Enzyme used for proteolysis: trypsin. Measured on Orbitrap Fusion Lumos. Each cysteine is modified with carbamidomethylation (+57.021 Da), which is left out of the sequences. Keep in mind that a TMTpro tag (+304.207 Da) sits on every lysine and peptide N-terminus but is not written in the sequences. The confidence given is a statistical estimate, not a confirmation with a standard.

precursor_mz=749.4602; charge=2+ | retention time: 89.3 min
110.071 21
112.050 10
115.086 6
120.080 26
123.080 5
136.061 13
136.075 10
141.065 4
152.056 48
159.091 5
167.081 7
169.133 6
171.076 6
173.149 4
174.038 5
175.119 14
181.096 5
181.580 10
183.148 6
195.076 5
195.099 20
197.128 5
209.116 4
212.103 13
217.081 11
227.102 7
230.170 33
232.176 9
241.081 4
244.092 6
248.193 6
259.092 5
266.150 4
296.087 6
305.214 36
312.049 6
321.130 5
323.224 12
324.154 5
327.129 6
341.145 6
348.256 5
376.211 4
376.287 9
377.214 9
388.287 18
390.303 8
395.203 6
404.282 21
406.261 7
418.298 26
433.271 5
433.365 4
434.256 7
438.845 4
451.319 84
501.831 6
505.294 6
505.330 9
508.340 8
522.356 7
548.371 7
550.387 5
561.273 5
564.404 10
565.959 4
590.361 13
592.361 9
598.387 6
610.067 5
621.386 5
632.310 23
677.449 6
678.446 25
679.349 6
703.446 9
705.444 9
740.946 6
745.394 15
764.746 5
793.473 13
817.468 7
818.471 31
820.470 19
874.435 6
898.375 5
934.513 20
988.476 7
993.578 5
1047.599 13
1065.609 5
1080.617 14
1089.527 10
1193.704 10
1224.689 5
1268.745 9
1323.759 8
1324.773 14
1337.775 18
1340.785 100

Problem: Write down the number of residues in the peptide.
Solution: Peptide length = 8 residues.

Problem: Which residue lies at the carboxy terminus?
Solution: K = lysine.

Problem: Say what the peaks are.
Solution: y1 +K 451.319, y2 +L 564.404, y3 +N 678.446, y4 +D 793.473, y6 +SL 993.578, y7 +S 1080.617, b1 +L 418.298, b2 +S 505.330, b3 +S 592.361, b4 +L 705.444, b5 +D 820.470, b6 +N 934.513, b7 +L 1047.599, a1 390.303, a4 677.449, prec-NH3++ 740.946, whole tag 305.214

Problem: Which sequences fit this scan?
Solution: LSSLDNLK
Estimated probability: 99%
Next best: none
Probable second peptide in the scan: VWLDPNETNEIANANSR/3 at m/z 749.72, with y1 175.119, y5 561.273, b2 590.361, y6 632.310, b3 703.446, y7 745.394, b4 818.471, y8 874.435, y9 988.476, y10 1089.527